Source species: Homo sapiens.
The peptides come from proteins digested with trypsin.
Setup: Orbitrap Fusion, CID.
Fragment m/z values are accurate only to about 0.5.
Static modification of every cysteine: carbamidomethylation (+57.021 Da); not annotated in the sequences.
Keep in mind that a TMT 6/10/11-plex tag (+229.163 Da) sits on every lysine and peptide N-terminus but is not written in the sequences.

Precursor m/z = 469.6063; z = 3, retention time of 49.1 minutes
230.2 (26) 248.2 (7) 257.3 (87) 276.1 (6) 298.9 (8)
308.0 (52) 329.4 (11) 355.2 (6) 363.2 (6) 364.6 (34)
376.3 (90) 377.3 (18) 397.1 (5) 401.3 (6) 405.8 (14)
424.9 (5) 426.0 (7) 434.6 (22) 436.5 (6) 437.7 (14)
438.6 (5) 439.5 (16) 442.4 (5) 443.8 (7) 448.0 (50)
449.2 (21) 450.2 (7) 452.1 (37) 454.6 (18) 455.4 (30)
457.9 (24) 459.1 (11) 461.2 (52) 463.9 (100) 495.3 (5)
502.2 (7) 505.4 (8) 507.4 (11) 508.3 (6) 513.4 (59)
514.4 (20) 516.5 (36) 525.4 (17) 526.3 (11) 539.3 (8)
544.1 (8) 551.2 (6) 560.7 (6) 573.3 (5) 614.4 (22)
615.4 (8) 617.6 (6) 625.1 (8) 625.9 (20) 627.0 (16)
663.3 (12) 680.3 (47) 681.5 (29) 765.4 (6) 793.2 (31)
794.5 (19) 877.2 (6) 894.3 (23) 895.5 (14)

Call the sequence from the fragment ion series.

The precursor m/z of 469.6063 at charge 3+ translates to a neutral mass of 1405.797 Da.

y ladder, starting at 19.018 for water plus a proton, read from the C-terminus:
y1 376.3: +357.3 = K(+229.16)
y2 513.4: +137.1 = H
y3 614.4: +101.0 = T
How far from the last y ion to MH+? 792.4 = a stretch that the mass alone does not identify

In the b series, reading runs from the N-terminus and begins at a proton (1.007):
b 551.2: +550.2 = a stretch that the mass alone does not identify
b 680.3: +129.1 = E
b 793.2: +112.9 = L/I
b 894.3: +101.1 = T
What remains between the final b ion and the whole peptide (MH+, less water)? 494.5 = a gap that could be H + K(+229.16)

Reading, N- to C-terminus: [550.2]ELTHK (unresolved stretches are given as masses). L stands for leucine or isoleucine, which have the same mass.

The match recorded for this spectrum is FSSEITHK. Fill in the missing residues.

The gap of 550.2 is (tmt)-FSS, calculated 550.295.
Its calculated mass is 1405.797 Da, and the precursor gives 1405.797.

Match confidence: 99%
Assignments: 257.3 y2 2+; 364.6 y4 2+; 376.3 y1; 397.1 b5 2+; 448.0 b6 2+; 463.9 parent-H2O 3+; 495.3 y2-H2O; 513.4 y2; 514.4 y2 iso1; 516.5 b7 2+; 551.2 b3; 614.4 y3; 615.4 y3 iso1; 680.3 b4; 793.2 b5; 894.3 b6; 895.5 b6 iso1